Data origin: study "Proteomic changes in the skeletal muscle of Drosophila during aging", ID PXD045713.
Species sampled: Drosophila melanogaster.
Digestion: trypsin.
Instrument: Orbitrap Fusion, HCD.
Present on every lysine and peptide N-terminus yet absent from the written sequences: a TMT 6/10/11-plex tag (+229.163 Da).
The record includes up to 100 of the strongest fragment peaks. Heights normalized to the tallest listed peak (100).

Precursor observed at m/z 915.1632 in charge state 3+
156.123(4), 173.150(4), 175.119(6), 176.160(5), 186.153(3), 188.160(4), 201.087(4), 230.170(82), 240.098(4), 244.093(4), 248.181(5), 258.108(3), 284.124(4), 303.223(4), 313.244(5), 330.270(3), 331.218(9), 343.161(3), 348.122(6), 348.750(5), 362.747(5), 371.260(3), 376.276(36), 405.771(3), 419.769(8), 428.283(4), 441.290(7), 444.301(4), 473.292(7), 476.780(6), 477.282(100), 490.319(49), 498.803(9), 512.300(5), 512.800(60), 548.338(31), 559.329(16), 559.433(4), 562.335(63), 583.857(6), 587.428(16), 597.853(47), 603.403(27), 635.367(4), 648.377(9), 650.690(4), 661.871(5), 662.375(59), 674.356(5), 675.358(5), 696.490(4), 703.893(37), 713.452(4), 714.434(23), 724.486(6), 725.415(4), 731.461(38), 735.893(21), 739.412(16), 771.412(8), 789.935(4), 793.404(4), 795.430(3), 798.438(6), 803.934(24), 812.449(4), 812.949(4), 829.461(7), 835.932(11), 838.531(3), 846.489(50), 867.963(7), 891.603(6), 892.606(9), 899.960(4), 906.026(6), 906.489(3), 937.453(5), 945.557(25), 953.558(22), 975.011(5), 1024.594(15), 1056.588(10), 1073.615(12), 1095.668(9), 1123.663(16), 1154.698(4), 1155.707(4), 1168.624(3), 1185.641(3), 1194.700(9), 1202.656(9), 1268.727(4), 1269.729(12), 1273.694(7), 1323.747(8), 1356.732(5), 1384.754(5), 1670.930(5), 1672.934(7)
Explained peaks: b(4)^2 477.282 | tag ion 230.170 | b(6)^2 562.335 | b(5)^2 512.800 | b(8)^2 662.375 | y(5) 846.489 | y(2) 490.319 | b(7)^2 597.853 | y(4) 731.461 | y(1) 376.276 | y(3) 603.403 | y(6) 945.557 | y(4)-17 714.434 | b(4) 953.558 | b(9)^2 735.893 | b(6) 1123.663 | b(1) 587.428 | b(5) 1024.594 | y(7) 1073.615 | b(11)^2 835.932 | y(7)-17 1056.588 | b(7) 1194.700 | y(8) 1202.656 | a(6) 1095.668 | b(8) 1323.747 | b(10)^2 771.412 | b(3)^2 419.769 | y(9) 1273.694 | y(5)-17 829.461 | y(2)-17 473.292 | b(2) 724.486 | internal-AEM[+15.9949] 348.122 | b(2)^2 362.747 | y(10)-64 1356.732 | internal-DQ 244.093 | internal-AE 201.087 | b(12)^2 899.960 | a(2) 696.490 | y(4)-18 713.452 | internal-EQ-18 240.098 | a(1) 559.433 | y(8)-17 1185.641 | b(3) 838.531 | internal-EQ 258.108 | internal-QVD 343.161
Plausible peptides:
1) KHNDAVAEM[+15.9949]AEQVDQLNK (99%)
Modifications: oxidation on M9; Elemental formula: C108[13C]12H198N29[15N]3O38S; Calculated monoisotopic mass: 2742.4579 Da; Precursor mass error: +3.6 ppm; Bonds covered: 17 of 17; Neutral mass: 2742.468 Da; Order not fixed by the main ion series: none